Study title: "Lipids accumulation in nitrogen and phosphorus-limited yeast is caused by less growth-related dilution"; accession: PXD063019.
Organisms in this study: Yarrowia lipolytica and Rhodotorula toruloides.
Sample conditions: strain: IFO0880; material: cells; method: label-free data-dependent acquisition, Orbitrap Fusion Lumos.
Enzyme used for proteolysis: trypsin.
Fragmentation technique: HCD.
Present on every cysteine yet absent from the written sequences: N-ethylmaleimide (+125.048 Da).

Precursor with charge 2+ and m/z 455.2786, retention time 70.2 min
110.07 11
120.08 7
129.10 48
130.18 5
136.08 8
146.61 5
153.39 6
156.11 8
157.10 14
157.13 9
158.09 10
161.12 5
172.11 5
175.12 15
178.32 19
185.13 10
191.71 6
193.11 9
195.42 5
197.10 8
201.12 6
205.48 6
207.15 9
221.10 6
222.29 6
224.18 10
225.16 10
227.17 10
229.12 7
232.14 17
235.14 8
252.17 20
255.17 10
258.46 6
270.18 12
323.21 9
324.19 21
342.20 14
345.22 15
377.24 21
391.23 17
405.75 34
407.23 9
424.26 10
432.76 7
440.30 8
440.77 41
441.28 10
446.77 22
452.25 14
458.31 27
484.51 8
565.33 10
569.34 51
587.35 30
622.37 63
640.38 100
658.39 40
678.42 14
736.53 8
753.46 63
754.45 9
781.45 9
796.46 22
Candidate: GVIAE[-18.0106]LLGR - 0.85 or something unlisted - 0.15
Mods: dehydration on E5
Molecular formula: C41H72N12O11
Calculated mass: 908.5444 Da
Precursor mass error: -1.9 ppm
Bonds covered: 7 of 8
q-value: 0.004
Observed mass: 908.543 Da
Residues the ladder does not order: G1-V2
Peaks accounted for: 129.10 (a2); 157.10 (b2); 157.13 (IA-CO internal); 158.09 (y1-NH3); 175.12 (y1); 185.13 (IA internal); 227.17 (LL internal); 232.14 (y2); 252.17 (b3-H2O); 270.18 (b3); 323.21 (b4-H2O); 345.22 (y3); 377.24 (y7++); 440.30 (y4-H2O); 441.28 (y4-NH3); 446.77 (parent-NH3++); 452.25 (b5); 458.31 (y4); 565.33 (b6); 569.34 (y5); 622.37 (y6-H2O); 640.38 (y6); 678.42 (b7); 753.46 (y7)